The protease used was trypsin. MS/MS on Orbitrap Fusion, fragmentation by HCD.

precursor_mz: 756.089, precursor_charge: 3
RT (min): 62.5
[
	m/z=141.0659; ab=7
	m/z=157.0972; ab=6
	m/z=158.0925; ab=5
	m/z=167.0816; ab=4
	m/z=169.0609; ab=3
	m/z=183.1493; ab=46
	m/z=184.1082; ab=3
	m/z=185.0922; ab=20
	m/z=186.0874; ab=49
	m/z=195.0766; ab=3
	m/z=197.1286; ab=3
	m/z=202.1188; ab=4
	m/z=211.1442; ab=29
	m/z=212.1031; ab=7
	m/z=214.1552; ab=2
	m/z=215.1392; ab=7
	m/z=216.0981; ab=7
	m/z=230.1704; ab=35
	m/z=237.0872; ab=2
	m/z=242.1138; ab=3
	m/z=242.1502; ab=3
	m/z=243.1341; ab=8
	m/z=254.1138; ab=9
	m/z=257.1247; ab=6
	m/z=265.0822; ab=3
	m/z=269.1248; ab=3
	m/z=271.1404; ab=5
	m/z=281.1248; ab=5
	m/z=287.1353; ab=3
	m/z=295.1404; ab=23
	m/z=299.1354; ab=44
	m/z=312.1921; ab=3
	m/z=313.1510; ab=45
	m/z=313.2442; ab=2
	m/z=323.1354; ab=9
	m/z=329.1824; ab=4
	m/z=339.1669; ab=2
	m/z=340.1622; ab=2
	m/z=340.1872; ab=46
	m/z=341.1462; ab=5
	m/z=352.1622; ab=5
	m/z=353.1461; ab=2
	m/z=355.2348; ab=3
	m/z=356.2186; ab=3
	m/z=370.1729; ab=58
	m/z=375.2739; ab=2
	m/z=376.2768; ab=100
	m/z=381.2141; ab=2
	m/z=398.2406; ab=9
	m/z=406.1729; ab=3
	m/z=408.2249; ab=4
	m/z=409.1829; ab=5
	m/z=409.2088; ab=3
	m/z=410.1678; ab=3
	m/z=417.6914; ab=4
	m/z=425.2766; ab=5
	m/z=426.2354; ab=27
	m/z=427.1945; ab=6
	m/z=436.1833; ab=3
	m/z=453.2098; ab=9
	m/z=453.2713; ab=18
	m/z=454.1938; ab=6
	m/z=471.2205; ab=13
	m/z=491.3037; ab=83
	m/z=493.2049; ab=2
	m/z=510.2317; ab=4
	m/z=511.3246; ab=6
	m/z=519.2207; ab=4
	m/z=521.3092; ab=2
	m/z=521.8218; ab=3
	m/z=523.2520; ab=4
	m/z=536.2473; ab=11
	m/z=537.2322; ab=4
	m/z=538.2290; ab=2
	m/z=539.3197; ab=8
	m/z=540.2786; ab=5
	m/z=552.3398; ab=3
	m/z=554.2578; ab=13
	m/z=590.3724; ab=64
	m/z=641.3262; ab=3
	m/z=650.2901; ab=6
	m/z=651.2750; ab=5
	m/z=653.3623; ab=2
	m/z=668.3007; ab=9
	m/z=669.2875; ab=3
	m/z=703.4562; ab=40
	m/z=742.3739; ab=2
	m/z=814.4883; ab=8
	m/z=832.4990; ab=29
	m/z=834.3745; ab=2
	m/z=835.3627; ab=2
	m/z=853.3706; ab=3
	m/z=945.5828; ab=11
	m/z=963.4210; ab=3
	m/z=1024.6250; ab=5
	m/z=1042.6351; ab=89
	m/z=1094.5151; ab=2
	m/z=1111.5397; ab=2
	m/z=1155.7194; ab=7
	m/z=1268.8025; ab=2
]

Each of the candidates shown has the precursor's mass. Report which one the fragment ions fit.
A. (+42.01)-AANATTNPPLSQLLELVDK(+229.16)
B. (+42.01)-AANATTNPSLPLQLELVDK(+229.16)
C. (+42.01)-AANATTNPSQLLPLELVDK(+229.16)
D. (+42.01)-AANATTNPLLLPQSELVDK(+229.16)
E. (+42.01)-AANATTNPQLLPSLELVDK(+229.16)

It is C, (+42.01)-AANATTNPSQLLPLELVDK(+229.16).

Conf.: 99%
Peaks accounted for:
- a2, 157.10
- AN-CO internal, 158.09
- b2-H2O, 167.08
- LP-CO internal, 183.15
- NP-CO internal, 184.11
- b2, 185.09
- AN internal, 186.09
- LP internal, 211.14
- NP internal, 212.10
- QL-CO internal, 214.16
- LE-CO internal, 215.14
- TN internal, 216.10
- tag ion, 230.17
- QL internal, 242.15
- LE internal, 243.13
- ANA internal, 257.12
- NAT-H2O internal, 269.12
- a3, 271.14
- b3-H2O, 281.12
- NAT internal, 287.14
- TNP-H2O internal, 295.14
- b3, 299.14
- TNP internal, 313.15
- SQL internal, 329.18
- PLE internal, 340.19
- b4-H2O, 352.16
- b4-NH3, 353.15
- QLL internal, 355.23
- LEL internal, 356.22
- b4, 370.17
- y1, 376.28
- PSQL internal, 426.24
- NPSQ internal, 427.19
- b5-H2O, 453.21
- LPLE internal, 453.27
- b5-NH3, 454.19
- b5, 471.22
- y2, 491.30
- y7++, 521.82
- PSQLL internal, 539.32
- PLELV internal, 552.34
- b6-H2O, 554.26
- y3, 590.37
- b7-H2O, 668.30
- b7-NH3, 669.29
- y4, 703.46
- y5-H2O, 814.49
- y5, 832.50
- b9-NH3, 853.37
- y6, 945.58
- y7-H2O, 1024.63
- y7, 1042.64
- b11-NH3, 1094.52
- b11, 1111.54
- y8, 1155.72
- y9, 1268.80